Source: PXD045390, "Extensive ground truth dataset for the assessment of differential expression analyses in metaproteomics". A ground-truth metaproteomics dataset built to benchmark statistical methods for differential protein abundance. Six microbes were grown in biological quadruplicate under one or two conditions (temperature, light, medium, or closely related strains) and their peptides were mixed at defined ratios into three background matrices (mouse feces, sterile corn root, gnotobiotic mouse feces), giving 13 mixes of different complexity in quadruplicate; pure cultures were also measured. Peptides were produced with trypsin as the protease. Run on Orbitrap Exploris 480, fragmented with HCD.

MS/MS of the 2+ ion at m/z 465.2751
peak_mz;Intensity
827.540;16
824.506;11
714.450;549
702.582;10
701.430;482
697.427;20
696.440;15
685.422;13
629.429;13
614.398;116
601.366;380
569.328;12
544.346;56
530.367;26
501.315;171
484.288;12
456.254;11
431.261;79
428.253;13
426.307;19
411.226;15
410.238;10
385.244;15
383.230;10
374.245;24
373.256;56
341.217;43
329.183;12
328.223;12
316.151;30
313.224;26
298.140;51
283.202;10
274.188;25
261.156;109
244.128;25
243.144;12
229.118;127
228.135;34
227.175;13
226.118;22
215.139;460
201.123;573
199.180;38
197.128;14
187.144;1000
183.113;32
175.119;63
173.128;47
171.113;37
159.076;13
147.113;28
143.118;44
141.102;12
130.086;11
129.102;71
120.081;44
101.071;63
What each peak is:
- 175.119: y1 +R
- 274.188: y2 +V
- 373.256: y3 +V
- 501.315: y4 +Q
- 614.398: y5 +L
- 701.430: y6 +S
- 229.118: b2 +DL
- 316.151: b3 +S
- 484.288: y4-NH3
- 298.140: b3-H2O
- 411.226: b4-H2O
- 201.123: a2
- 329.183: int. SLQ
- 341.217: int. LQV
- 428.253: int. SLQV
- 101.071: Imm-Q
Ranked matches:
- DLSLQVVR [99%]
Elemental formula: C40H72N12O13
Monoisotopic mass: 928.5342 Da
Precursor mass error: +1.6 ppm
Matched intensity: 35%
Backbone bonds with an ion: 6 of 7
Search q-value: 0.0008
Precursor neutral mass: 928.536 Da
Looks chimeric with: TLIGLGLNK (2+), giving y1 147.113, b2 215.139, y2 261.156, b3 328.223, b4 385.244, y4 431.261, y5 544.346, y6 601.366, y7 714.450, y8 827.540